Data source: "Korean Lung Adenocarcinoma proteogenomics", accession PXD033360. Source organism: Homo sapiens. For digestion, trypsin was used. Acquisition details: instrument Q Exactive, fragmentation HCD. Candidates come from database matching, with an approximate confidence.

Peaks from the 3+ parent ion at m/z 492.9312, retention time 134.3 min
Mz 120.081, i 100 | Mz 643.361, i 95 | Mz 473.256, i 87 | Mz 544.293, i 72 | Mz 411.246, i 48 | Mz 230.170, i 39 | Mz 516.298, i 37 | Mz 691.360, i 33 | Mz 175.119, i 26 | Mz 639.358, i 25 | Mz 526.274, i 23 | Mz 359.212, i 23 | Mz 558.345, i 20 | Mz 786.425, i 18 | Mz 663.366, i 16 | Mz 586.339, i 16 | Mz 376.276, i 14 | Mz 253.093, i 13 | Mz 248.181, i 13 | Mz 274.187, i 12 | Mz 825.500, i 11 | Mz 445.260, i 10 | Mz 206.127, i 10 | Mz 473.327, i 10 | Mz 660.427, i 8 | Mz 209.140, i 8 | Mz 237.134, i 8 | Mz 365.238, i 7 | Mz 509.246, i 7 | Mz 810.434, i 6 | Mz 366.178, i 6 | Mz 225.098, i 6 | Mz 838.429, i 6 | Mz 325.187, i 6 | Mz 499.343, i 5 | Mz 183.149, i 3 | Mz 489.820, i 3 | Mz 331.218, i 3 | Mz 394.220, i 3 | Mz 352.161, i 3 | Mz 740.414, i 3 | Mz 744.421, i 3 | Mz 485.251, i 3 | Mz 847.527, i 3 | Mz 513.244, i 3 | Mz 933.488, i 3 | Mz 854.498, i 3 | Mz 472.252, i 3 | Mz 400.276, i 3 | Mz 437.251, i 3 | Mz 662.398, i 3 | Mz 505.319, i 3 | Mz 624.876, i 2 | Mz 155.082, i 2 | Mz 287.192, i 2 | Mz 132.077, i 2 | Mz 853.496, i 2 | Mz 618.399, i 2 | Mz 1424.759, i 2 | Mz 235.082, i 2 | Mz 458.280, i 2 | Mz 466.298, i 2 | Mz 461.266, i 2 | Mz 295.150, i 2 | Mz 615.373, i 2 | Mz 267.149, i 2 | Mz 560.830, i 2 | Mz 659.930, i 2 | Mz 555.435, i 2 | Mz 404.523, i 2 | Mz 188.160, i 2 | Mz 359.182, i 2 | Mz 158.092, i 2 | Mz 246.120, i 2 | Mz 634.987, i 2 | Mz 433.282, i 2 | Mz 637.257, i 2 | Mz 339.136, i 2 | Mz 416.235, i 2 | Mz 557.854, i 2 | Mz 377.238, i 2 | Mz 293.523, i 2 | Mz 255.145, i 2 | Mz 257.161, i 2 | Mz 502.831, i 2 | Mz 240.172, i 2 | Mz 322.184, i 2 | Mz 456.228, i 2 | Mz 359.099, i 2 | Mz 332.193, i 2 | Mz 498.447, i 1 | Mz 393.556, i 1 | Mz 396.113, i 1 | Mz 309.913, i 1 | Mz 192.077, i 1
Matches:
1. [TMT6plex]-ENAFFLDHVR (almost certain, 99%)
PTMs: a TMT 6/10/11-plex tag on the N-terminus; Calculated monoisotopic mass: 1475.7724 Da; Share of listed intensity explained: 68%; Backbone bonds with an ion: 9 of 9; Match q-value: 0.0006; Protein: Unconventional myosin-Ic (MYO1C, O00159); Taxon: Homo sapiens; Observed mass: 1475.772 Da
Annotated peaks: 120.081 [immonium F], 473.256 [b2], 544.293 [b3], 411.246 [y3], 230.170 [whole tag], 516.298 [a3], 691.360 [b4], 175.119 [y1], 639.358 [y5], 526.274 [y4], 359.212 [b1], 786.425 [y6], 663.366 [a4], 253.093 [int. DH], 274.187 [y2], 445.260 [a2], 206.127 [y3++], 209.140 [int. HV-CO], 237.134 [int. HV], 509.246 [y4-NH3], 810.434 [a5], 366.178 [int. AFF], 225.098 [int. DH-CO], 838.429 [b5], 331.218 [a1], 394.220 [y3-NH3], 352.161 [int. DHV], 513.244 [int. FLDH], 933.488 [y7], 158.092 [y1-NH3], 257.161 [y2-NH3], 456.228 [b2-NH3]